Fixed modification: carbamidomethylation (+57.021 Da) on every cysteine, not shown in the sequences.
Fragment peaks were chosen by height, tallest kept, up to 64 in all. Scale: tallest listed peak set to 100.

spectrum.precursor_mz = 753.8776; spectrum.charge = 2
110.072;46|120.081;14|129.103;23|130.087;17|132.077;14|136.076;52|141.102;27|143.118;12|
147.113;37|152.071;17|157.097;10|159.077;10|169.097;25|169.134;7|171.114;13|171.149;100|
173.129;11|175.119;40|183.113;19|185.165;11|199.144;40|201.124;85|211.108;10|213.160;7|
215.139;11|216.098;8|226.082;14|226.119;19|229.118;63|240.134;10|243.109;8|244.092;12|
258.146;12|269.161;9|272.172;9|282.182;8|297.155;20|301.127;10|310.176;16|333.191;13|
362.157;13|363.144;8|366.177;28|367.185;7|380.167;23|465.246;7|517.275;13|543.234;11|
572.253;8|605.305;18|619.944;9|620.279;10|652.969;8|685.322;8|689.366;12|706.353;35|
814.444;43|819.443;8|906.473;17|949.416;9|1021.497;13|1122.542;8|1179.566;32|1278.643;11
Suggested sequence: EVVGTDSITGGSAWK (confidence 99%)
Modified residues: none
Precursor mass error: +3.0 ppm
Explained intensity: 35%
Cleavages seen: 10 of 14
Protein: MIR domain-containing protein (CELE_R12E2.13, O61793)
Residues: 178-192
Taxon: Caenorhabditis elegans
Observed mass: 1505.741 Da
Order not fixed by the main ion series: E1-V2, G10-A13
Fragment assignments: 129.103: y1-H2O, 130.087: y1-NH3, 147.113: y1, 201.124: a2, 211.108: b2-H2O, 216.098: int(TGG), 229.118: b2, 240.134: int(VGT-H2O), 258.146: int(VGT), 310.176: b3-H2O, 333.191: y2, 605.305: y6, 706.353: y7, 819.443: y8, 906.473: y9, 1021.497: y10, 1122.542: y11, 1179.566: y12, 1278.643: y13

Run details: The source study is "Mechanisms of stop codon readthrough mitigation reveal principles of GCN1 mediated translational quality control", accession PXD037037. Species listed for the study: Caenorhabditis elegans and Homo sapiens. Proteolytic enzyme: trypsin. Acquired on Q Exactive HF with HCD.